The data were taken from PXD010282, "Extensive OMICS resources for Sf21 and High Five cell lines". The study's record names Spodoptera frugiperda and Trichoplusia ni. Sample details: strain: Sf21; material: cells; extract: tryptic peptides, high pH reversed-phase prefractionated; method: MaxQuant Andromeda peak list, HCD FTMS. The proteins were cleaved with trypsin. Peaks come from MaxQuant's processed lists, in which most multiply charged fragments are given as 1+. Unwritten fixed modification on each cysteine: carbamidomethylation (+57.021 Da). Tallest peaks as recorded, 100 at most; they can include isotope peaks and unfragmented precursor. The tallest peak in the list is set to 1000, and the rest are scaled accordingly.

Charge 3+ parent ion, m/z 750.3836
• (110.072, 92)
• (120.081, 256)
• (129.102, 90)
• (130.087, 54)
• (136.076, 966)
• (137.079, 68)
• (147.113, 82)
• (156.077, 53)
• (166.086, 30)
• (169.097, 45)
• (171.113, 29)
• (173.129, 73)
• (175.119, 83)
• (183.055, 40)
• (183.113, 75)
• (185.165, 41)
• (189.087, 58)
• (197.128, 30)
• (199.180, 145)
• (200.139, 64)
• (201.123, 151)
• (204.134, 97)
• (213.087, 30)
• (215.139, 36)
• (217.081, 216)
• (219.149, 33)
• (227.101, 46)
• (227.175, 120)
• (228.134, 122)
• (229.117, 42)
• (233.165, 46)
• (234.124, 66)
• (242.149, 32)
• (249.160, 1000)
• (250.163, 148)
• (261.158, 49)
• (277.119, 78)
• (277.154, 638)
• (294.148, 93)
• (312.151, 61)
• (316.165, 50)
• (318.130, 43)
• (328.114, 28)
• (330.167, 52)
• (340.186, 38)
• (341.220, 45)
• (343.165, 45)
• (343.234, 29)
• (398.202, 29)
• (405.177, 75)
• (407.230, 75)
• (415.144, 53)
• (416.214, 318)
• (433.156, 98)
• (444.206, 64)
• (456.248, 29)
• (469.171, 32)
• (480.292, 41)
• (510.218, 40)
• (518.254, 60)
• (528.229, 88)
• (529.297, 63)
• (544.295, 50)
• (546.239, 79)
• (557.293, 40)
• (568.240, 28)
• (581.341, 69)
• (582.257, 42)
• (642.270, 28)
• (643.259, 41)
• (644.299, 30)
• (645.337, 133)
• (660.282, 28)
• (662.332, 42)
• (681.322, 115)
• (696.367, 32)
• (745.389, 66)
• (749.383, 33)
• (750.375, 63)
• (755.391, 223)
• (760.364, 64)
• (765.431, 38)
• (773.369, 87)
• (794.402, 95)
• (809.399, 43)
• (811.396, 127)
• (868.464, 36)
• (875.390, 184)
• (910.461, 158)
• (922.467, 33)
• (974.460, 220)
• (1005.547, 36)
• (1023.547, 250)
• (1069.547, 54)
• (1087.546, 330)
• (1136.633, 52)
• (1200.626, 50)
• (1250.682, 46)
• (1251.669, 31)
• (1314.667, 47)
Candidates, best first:
  LYISETDLNILVDDTHLM(+15.99)K - firm
Modified residues: oxidation on M18 | Chemical formula: C99H161N23O34S | Precursor mass error: -0.3 ppm | Explained intensity: 66% | Backbone bonds with an ion: 12 of 18 | Neutral mass: 2248.129 Da | Stretches of unproven order: L1-Y2, I3-L8
Peak annotations: 249.160 is a2 | 136.076 is imm. Y | 277.154 is b2 | 1087.546 is y9 | 1023.547 is y9-CH4SO | 974.460 is y8 | 217.081 is internal-SE | 875.390 is y7 | 910.461 is y8-CH4SO | 201.123 is internal-IS | 250.163 is a2 iso1 | 199.180 is internal-IL-CO | 645.337 is y5 | 811.396 is y7-CH4SO | 228.134 is internal-LN | 227.175 is internal-IL | 433.156 is internal-SETD | 294.148 is y2 | 110.072 is imm. H | 129.102 is y1-H2O | 147.113 is y1 | 277.119 is y2-NH3 | 407.230 is y3 | 183.113 is internal-IS-H2O | 173.129 is internal-IS-CO | 581.341 is y5-CH4SO | 137.079 is imm. Y iso1 | 760.364 is y6 | 200.139 is internal-LN-CO | 444.206 is internal-TDLN | 189.087 is internal-SE-CO | 130.087 is y1-NH3 | 330.167 is internal-ISE | 1136.633 is y10-CH4SO | 544.295 is y4 | 1200.626 is y10 | 1314.667 is y11 | 341.220 is internal-LNI | 318.130 is internal-SET | 229.117 is internal-DL | 480.292 is y4-CH4SO | 696.367 is y6-CH4SO | 456.248 is internal-DLNI | 343.234 is y3-CH4SO